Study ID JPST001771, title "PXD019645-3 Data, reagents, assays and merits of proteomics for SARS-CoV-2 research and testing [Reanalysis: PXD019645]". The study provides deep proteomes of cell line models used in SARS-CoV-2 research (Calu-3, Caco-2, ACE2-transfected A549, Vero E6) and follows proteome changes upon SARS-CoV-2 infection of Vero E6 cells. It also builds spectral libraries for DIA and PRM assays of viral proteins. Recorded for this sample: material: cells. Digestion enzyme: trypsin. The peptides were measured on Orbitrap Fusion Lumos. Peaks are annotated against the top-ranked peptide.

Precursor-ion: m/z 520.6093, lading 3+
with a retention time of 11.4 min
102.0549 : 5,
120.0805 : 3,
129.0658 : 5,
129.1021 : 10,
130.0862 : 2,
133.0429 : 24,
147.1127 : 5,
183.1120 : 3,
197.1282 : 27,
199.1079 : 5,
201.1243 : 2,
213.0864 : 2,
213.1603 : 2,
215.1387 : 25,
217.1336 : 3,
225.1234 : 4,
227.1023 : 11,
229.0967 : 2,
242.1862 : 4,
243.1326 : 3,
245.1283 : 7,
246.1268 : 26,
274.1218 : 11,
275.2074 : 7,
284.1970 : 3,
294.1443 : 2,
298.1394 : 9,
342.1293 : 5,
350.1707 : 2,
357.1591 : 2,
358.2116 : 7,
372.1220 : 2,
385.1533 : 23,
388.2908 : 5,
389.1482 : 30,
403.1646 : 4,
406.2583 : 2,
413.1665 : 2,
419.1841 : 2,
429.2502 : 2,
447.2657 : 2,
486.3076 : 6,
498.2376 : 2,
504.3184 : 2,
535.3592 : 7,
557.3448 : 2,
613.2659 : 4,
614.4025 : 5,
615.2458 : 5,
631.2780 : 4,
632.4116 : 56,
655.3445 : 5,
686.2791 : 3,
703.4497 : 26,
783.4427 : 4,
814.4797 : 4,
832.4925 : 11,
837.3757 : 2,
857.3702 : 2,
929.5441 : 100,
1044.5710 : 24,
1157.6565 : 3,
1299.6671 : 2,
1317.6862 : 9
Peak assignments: 147.1127: y1 +K; 275.2074: y2 +K; 388.2908: y3 +L; 535.3592: y4 +F; 632.4116: y5 +P; 703.4497: y6 +A; 832.4925: y7 +E; 929.5441: y8 +P; 1044.5710: y9 +D; 1157.6565: y10 +L; 1317.6862: y11 +C(cam); 243.1326: b2 +EI; 403.1646: b3 +C(cam); 631.2780: b5 +LD; 857.3702: b7 +PE; 129.1021: y1-H2O; 130.0862: y1-NH3; 814.4797: y7-H2O; 1299.6671: y11-H2O; 225.1234: b2-H2O; 385.1533: b3-H2O; 498.2376: b4-H2O; 613.2659: b5-H2O; 102.0549: a1; 215.1387: a2; 199.1079: internal-PE-CO; 213.0864: internal-DP; 217.1336: internal-PF-CO; 227.1023: internal-PE; 242.1862: internal-LK; 245.1283: internal-PF; 246.1268: internal-IC(cam)-CO; 274.1218: internal-IC(cam); 298.1394: internal-PEA; 342.1293: internal-DPE; 358.2116: internal-PFL; 389.1482: internal-C(cam)LD; 413.1665: internal-DPEA; 429.2502: internal-APFL; 486.3076: internal-PFLK; 655.3445: internal-PEAPFL; 120.0805: F immonium; 133.0429: C(cam) immonium
Suggested sequence: EIC(cam)LDPEAPFLKK - 0.99
Monoisotopic mass: 1558.8065 Da | Precursor mass error: -0.3 ppm | Matched intensity: 86% | Bonds covered: 11 of 12 | Precursor neutral mass: 1558.806 Da | Residues the ladder does not order: E1-I2